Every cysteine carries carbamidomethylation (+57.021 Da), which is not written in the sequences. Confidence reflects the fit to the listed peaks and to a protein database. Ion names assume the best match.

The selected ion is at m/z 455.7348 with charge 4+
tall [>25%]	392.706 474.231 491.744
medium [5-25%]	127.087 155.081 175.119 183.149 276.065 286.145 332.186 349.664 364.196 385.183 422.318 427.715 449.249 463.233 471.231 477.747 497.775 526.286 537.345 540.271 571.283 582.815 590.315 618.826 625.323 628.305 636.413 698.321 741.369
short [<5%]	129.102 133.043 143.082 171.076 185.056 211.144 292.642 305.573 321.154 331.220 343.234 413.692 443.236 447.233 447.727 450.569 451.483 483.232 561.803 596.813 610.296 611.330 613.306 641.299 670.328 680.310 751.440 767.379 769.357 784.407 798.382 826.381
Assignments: y1 +R = 175.119, y4 +P[Oxidation]GE = 474.231, y5 +P = 571.283, y5++ = 286.145, y6 +G = 628.305, b9++ = 427.715, b10++ +A = 463.233, b11++ +G = 491.744, b12++ +P = 540.271, b13++ +I = 596.813, b14++ +G = 625.323, b11-NH3++ = 483.232, GP-CO internal = 127.087, P[Oxidation]G-CO internal = 143.082, GP internal = 155.081, P[Oxidation]G internal = 171.076, PI-CO internal = 183.149, PI internal = 211.144
Ranking:
- RGARGEP[Oxidation]GGAGPIGPP[Oxidation]GER - 65%
- another sequence or form - 35%
Observed mass: 1818.910 Da

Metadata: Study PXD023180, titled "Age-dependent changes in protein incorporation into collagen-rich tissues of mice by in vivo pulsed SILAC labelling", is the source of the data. The sample comes from Mus musculus. Sample details: treatment: pulsed SILAC heavy lysine diet. The peptides come from proteins digested with trypsin. MS/MS fragmentation: HCD.